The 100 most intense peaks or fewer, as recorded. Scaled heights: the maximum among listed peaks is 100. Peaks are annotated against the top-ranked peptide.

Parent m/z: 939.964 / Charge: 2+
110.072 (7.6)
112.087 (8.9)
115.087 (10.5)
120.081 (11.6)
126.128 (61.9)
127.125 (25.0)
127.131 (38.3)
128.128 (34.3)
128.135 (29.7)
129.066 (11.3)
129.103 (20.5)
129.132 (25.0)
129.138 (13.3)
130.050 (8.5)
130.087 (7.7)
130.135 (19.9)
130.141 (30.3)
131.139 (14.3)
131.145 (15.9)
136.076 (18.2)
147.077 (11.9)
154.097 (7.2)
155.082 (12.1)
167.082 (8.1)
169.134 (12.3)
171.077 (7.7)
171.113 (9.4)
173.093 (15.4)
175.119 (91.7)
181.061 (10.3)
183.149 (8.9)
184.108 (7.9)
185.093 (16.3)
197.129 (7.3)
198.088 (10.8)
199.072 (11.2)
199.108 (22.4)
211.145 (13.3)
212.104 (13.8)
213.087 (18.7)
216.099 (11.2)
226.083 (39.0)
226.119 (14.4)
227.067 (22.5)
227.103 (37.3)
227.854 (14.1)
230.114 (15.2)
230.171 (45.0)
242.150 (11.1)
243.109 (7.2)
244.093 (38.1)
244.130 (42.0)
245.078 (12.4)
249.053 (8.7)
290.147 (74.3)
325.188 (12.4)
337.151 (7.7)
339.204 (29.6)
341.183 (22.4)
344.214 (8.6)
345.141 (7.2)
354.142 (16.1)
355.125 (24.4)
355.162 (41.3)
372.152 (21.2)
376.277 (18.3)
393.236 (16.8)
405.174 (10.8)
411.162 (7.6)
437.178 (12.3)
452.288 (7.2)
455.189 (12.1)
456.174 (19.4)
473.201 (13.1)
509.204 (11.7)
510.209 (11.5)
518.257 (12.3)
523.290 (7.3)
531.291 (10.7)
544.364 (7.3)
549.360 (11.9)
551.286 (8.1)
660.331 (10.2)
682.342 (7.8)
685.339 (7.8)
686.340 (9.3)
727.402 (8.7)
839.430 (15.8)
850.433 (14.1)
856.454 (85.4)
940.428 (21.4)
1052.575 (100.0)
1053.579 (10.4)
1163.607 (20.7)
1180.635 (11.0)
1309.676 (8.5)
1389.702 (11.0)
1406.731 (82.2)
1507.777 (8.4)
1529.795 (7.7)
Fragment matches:
imm(R-NH3) 112.087
reporter ion 126.128
reporter ion 127.125
reporter ion 127.131
reporter ion 128.128
reporter ion 128.135
reporter ion 129.132
reporter ion 129.138
reporter ion 130.135
reporter ion 130.141
reporter ion 131.139
reporter ion 131.145
internal-PV-CO 169.134
internal-TP-CO 171.113
y1+ 175.119
internal-PL-CO 183.149
internal-PV 197.129
internal-TP 199.108
internal-PL 211.145
internal-QT-H2O 212.104
a2+ 216.099
b2-H2O+ 226.083
internal-QP 226.119
b2-NH3+ 227.067
internal-PE 227.103
internal-QT 230.114
internal-LQ 242.150
b2+ 244.093
y2+ 290.147
internal-QPV 325.188
internal-PEQ-H2O 337.151
internal-PLQ 339.204
internal-DQT 345.141
b3-H2O+ 354.142
b3-NH3+ 355.125
internal-PEQ 355.162
b3+ 372.152
y3+ 405.174
internal-PLQL 452.288
b4-H2O+ 455.189
b4-NH3+ 456.174
b4+ 473.201
y4+ 518.257
internal-PEQPV 551.286
internal-PLQLDD 682.342
y7-NH3+ 839.430
y7+ 856.454
y9+ 1052.575
y9+ isotope 1053.579
y10-NH3+ 1163.607
y10+ 1180.635
y11+ 1309.676
y12-NH3+ 1389.702
y12+ 1406.731
y13+ 1507.777
ID: QDQTPEQPVPLQLDDR, probability 99%
Share of listed intensity explained: 70%; Backbone bonds with an ion: 11 of 15; Residues the ladder does not order: Q1-D2, P8-V9, P10-Q12

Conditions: This one is from Drosophila melanogaster. Cleavage enzyme: trypsin. Ions fragmented via HCD.